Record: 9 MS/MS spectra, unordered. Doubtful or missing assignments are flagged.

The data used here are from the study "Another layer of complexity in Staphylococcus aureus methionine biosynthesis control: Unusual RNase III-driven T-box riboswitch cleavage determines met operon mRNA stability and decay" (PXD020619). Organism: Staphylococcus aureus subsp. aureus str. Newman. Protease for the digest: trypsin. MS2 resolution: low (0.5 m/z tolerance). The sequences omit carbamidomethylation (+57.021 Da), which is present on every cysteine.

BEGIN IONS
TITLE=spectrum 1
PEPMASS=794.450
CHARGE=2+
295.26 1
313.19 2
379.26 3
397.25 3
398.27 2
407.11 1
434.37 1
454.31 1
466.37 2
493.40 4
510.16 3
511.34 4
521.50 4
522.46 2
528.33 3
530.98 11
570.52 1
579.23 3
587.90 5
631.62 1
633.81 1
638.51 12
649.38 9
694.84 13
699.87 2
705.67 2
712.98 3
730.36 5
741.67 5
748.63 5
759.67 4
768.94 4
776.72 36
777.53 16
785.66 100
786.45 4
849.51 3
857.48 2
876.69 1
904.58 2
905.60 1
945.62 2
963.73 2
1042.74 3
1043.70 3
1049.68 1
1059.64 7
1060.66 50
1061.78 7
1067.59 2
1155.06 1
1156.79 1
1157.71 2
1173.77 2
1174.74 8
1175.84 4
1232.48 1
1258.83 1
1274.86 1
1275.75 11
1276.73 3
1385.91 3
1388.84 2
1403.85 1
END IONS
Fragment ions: y4 521.50, y5 649.38, y6 748.63, y7 849.51, y8 963.73, y9 1060.66, y9 2+ 530.98, y10 1174.74, y10 2+ 587.90, y11 1275.75, y11 2+ 638.51, y12 2+ 694.84, b3 313.19, b5 528.33, y9-H2O 1042.74, b4-NH3 397.25, b5-H2O 510.16, b5-NH3 511.34, b13-H2O 1385.91, p-H2O 2+ 785.66, y4 isotope 522.46, y9 isotope 1061.78, y10 isotope 1175.84, y11 isotope 1276.73
Proposed peptides:
- QAITNPNTVQSIK[Label:13C(6)15N(2)]R[Label:13C(6)15N(4)]: confident, 99%

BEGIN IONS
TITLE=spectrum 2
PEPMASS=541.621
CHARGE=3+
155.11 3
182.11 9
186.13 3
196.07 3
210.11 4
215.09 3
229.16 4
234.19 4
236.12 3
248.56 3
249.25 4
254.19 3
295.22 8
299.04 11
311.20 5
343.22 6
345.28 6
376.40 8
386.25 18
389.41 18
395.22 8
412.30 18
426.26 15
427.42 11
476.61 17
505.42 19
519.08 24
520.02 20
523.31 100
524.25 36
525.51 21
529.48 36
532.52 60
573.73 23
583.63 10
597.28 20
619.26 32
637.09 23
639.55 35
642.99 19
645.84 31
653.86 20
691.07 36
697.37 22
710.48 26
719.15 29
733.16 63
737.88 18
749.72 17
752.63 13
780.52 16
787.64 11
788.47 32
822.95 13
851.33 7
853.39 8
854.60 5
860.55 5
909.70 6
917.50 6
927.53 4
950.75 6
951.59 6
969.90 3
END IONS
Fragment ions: y1 155.11, y2 254.19, y4 2+ 234.19, b2 186.13, b3 299.04, b4 412.30, b5 525.51, b9 927.53, y2-H2O 236.12, y12-H2O 2+ 653.86, y13-H2O 2+ 710.48, b4-NH3 395.22, b7-H2O 2+ 376.40, b8-NH3 853.39
Proposed peptides:
- NALIIEDTGDNNVVK[Label:13C(6)15N(2)]: confident, 99%

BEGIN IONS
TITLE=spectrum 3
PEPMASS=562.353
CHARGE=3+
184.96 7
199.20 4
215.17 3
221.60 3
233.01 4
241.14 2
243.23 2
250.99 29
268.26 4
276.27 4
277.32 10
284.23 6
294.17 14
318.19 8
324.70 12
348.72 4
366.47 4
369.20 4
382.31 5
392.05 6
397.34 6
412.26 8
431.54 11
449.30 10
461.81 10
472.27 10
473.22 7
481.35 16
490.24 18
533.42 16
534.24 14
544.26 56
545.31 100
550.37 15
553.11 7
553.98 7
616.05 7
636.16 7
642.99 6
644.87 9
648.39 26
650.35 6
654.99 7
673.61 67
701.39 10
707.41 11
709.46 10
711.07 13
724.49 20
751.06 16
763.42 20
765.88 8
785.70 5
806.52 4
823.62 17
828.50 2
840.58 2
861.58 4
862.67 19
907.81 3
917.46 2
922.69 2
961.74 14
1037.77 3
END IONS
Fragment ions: y2 268.26, y5 2+ 276.27, y6 648.39, y7 763.42, y7 2+ 382.31, y8 862.67, y9 961.74, y9 2+ 481.35, y13 2+ 644.87, y14 2+ 701.39, y15 2+ 751.06, b3 284.23, b4 397.34, b8 724.49, b9 823.62, b9 2+ 412.26, b10 922.69, b10 2+ 461.81, b11 1037.77, b15 2+ 709.46, y5-H2O 533.42, b6-H2O 550.37, b9-NH3 806.52
Proposed peptides:
- LAVIGNGVVVDPVALLK[Label:13C(6)15N(2)]: confident, 99%

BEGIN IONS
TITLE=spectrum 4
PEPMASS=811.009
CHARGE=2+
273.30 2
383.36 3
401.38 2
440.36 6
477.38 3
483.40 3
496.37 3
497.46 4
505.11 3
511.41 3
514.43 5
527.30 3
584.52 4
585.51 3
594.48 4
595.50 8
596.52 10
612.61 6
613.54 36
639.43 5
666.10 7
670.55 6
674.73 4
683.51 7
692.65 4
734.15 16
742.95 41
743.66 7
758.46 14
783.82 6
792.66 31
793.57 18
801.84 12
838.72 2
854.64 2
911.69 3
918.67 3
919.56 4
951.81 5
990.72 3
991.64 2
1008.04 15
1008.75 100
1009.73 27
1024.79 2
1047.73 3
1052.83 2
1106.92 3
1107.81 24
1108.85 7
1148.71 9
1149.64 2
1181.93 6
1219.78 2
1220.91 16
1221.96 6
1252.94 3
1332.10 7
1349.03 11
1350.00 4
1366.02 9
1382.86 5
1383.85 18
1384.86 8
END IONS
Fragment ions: y4 440.36, y6 670.55, y8 911.69, y9 1008.75, y9 2+ 505.11, y10 1107.81, y11 1220.91, y12 1349.03, y13 2+ 742.95, b2 273.30, b3 401.38, b4 514.43, b5 613.54, b7 838.72, b8 951.81, b9 1052.83, b10 1181.93, b11 1252.94, b12 1366.02, y9-H2O 990.72, b4-NH3 497.46, b5-H2O 595.50, b5-NH3 596.52, b6-H2O 692.65, a9 1024.79, b13 2+ or y13-H2O 2+ 734.15, y9 isotope 1009.73, y10 isotope 1108.85, y11 isotope 1221.96, y12 isotope 1350.00
Proposed peptides:
- K[Label:13C(6)15N(2)]K[Label:13C(6)15N(2)]QIVPQITEALTK[Label:13C(6)15N(2)]: confident, 99%

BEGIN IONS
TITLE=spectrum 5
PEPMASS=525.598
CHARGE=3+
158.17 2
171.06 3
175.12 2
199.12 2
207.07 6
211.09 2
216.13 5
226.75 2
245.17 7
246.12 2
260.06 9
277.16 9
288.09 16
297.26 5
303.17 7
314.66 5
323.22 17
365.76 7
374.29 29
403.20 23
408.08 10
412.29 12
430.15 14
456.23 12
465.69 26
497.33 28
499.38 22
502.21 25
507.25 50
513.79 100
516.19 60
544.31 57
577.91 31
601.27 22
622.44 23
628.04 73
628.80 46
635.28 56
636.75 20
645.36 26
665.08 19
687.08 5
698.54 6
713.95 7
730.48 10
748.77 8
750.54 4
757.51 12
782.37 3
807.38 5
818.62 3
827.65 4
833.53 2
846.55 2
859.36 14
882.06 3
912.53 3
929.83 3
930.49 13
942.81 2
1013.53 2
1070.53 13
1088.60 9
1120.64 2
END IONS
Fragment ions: y1 175.12, y2 303.17, y3 374.29, y5 544.31, y6 645.36, y6 2+ 323.22, b2 288.09, b3 403.20, b4 502.21, b7 859.36, b7 2+ 430.15, b8 930.49, b8 2+ 465.69, b9 2+ 516.19, b10 1088.60, b11 2+ 601.27, b12 2+ 636.75, y11-H2O 2+ 577.91, y12-H2O 2+ 635.28, b9-H2O 2+ 507.25, b10-H2O 1070.53, b12-H2O 2+ 628.04, a2 260.06
Proposed peptides:
- [Delta:H(2)C(2)]-NFDVLDEATGLAQR: fairly confident, 90%

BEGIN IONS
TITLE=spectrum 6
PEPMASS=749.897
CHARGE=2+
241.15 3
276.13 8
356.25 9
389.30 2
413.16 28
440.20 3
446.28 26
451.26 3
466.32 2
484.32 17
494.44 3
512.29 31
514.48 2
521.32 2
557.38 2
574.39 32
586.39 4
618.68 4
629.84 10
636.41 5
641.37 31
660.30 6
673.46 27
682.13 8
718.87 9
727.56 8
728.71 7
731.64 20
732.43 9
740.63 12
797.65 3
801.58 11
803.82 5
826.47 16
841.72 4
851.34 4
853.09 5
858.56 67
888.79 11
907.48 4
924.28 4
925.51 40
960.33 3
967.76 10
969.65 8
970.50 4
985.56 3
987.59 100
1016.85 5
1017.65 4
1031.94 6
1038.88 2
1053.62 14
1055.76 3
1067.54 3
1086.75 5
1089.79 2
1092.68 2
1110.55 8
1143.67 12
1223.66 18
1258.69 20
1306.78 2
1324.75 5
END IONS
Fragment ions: y2 276.13, y3 389.30, y4 446.28, y5 574.39, y6 673.46, y7 801.58, y8 858.56, y9 987.59, y10 1086.75, y11 1143.67, y12 1258.69, y12 2+ 629.84, b2 241.15, b3 356.25, b4 413.16, b5 512.29, b6 641.37, b8 826.47, b9 925.51, b10 1053.62, b11 1110.55, b12 1223.66, b13 1324.75, y5-NH3 557.38, y9-H2O 969.65, b9-H2O 907.48, b11-H2O 1092.68, b13-H2O 1306.78, a5 484.32
Proposed peptides:
- [Delta:H(2)C(2)]-TLDGVEGQVQGITR: fairly confident, 90%

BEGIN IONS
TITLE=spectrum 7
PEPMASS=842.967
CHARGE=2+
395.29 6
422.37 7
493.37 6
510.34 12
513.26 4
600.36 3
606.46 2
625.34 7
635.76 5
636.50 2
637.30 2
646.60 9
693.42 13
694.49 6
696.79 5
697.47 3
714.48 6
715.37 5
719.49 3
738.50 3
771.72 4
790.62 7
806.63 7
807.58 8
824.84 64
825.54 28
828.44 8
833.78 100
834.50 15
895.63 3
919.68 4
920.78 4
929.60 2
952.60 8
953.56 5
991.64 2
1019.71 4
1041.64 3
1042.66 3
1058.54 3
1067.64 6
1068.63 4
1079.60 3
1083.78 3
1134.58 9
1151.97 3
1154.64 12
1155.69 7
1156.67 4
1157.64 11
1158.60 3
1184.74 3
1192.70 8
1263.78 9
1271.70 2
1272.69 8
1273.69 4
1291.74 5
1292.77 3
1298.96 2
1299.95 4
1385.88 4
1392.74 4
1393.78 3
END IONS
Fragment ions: y4 422.37, y5 493.37, y6 606.46, y7 719.49, y8 790.62, y10 1019.71, y10 2+ 510.34, y11 1134.58, y13 1385.88, y13 2+ 693.42, b7 895.63, b9 1079.60, b10 1192.70, b11 1263.78, p-H2O 2+ 833.78
Proposed peptides:
- WIDK[Label:13C(6)15N(2)]DNDALIAPAVK[Label:13C(6)15N(2)]: confident, 99%

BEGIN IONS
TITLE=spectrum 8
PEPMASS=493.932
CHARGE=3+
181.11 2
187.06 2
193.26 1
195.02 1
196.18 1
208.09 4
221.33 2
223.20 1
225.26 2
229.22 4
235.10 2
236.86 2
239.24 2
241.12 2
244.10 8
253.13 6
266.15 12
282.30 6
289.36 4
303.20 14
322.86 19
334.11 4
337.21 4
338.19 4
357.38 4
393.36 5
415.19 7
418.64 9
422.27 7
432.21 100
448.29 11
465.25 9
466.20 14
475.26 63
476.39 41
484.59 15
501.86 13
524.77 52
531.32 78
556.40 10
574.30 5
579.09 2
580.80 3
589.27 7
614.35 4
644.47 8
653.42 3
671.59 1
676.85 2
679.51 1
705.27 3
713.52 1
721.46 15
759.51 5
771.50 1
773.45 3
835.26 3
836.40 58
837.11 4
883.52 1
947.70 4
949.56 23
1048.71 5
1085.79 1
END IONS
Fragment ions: y2 303.20, y3 432.21, y4 531.32, y4 2+ 266.15, y5 2+ 322.86, y6 759.51, y10 2+ 614.35, b2 253.13, b5 574.30, b6 721.46, b7 836.40, b7 2+ 418.64, b8 949.56, b8 2+ 475.26, b9 1048.71, b9 2+ 524.77, b10 2+ 589.27, b11 2+ 653.42, y3-NH3 415.19, b5-H2O 556.40, b8-H2O 2+ 466.20, a2 225.26
Proposed peptides:
- [Delta:H(2)C(2)]-ILYSAFDLVEQR: fairly confident, 85%

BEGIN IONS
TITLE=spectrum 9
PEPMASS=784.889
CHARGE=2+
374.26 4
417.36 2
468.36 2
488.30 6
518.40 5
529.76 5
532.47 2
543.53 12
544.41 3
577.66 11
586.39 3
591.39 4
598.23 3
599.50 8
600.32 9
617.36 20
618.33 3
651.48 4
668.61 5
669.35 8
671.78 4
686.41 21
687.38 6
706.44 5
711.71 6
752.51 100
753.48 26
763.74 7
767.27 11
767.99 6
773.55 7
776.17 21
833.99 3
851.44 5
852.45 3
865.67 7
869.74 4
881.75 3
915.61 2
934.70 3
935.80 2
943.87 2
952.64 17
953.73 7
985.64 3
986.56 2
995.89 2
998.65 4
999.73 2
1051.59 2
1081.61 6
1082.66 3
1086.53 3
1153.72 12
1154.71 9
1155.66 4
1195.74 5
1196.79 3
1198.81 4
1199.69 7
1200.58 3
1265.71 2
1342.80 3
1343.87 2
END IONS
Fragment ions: y3 417.36, y4 518.40, y6 752.51, y7 865.67, y8 952.64, y9 1081.61, y10 1195.74, y11 1342.80, b3 374.26, b4 488.30, b5 617.36, b9 1051.59, b11 1265.71, y8-H2O 934.70, b5-NH3 600.32, b6-H2O 686.41, p-H2O 2+ 776.17, b5 isotope 618.33, y6 isotope 753.48, y8-H2O isotope 935.80, y8 isotope 953.73, y9 isotope 1082.66, y10 isotope 1196.79, y11 isotope 1343.87
Proposed peptides:
- [Delta:H(2)C(2)]-EAFNESIPHTIER: tentative, 45%
- [Delta:H(2)C(2)]-EAFNESIPHTLER: tentative, 45%